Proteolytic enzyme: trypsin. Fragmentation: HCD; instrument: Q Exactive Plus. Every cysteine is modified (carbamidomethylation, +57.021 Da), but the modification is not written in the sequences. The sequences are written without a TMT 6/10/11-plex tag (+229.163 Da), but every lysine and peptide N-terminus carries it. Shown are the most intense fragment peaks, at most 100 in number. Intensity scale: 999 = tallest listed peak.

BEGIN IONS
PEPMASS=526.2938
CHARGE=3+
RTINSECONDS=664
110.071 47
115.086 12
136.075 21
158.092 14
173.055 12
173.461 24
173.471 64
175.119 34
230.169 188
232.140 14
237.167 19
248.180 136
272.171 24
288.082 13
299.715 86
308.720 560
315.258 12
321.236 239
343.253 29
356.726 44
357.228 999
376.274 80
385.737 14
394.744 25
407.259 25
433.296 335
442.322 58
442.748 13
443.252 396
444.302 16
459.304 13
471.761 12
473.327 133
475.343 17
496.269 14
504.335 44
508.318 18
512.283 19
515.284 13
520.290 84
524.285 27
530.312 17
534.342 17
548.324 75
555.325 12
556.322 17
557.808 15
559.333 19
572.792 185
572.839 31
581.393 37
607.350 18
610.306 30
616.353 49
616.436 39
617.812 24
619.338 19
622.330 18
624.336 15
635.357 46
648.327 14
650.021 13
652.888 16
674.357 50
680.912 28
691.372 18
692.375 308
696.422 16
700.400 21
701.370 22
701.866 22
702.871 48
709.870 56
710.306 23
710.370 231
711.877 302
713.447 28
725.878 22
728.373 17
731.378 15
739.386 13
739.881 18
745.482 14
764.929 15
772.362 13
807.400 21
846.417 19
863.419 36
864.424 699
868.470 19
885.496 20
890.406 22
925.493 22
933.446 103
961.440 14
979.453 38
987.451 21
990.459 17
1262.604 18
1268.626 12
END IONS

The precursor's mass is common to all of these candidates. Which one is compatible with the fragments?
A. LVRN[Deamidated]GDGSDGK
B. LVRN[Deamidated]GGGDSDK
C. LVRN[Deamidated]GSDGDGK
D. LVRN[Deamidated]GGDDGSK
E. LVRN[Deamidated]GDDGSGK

A fits best. A count of matched b and y ions gives 20 for A, 11 for B, 15 for C, 13 for D and 16 for E.

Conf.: 99%
Ions assigned:
* 173.06 = int N[Deamidated]G
* 230.17 = whole tag
* 288.08 = int N[Deamidated]GD
* 299.72 = b3++
* 315.26 = a1
* 343.25 = b1
* 357.23 = b4++
* 376.27 = y1
* 385.74 = b5++
* 433.30 = y2
* 442.32 = b2
* 443.25 = b6++
* 471.76 = b7++
* 515.28 = b8++
* 520.29 = parent-H2O+++
* 530.31 = y3-H2O
* 548.32 = y3
* 572.79 = b9++
* 581.39 = b3-NH3
* 617.81 = y10++
* 635.36 = y4
* 692.38 = y5
* 696.42 = b4-NH3
* 713.45 = b4
* 807.40 = y6
* 846.42 = y7-H2O
* 864.42 = y7
* 868.47 = b6-NH3
* 885.50 = b6
* 925.49 = b7-NH3
* 961.44 = y8-H2O
* 979.45 = y8